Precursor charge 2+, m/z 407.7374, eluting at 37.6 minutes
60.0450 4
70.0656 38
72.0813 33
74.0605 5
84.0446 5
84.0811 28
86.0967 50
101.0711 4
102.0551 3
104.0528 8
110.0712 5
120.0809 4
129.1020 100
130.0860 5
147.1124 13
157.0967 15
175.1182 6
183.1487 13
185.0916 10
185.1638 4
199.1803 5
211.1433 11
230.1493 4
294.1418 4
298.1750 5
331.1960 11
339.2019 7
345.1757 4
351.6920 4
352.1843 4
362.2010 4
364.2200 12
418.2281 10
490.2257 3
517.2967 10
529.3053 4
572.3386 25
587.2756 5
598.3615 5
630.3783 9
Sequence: SPLVSPSK, 0.99
Modified residues: none; Elemental formula: C36H63N9O12; Calculated monoisotopic mass: 813.4596 Da; Precursor error: +0.8 ppm; Matched intensity: 76%; Backbone bonds with an ion: 6 of 7; From protein: Adducin 2 (ADD2, F7CGX1); Residues: 613-620; Taxon: Macaca mulatta
Peak annotations:
60.05 → a1+
70.07 → P immonium
72.08 → V immonium
84.08 → K-NH3 immonium
86.10 → L/I immonium
129.10 → y1-H2O+
130.09 → y1-NH3+
147.11 → y1+
157.10 → a2+
183.15 → internal-PL-CO
185.09 → b2+
211.14 → internal-PL
298.18 → b3+
331.20 → y3+
364.22 → y7++
418.23 → y4+
517.30 → y5+
630.38 → y6+

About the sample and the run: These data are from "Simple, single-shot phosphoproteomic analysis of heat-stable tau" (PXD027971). Organisms in this study: Macaca mulatta and Rattus norvegicus. Sample details: material: dorsolateral prefrontal cortex; time: 25.3 years of age; age group: aged; extract: heat-stable fraction, total lysate (unenriched). The digestion used trypsin. Which instrument? Q Exactive.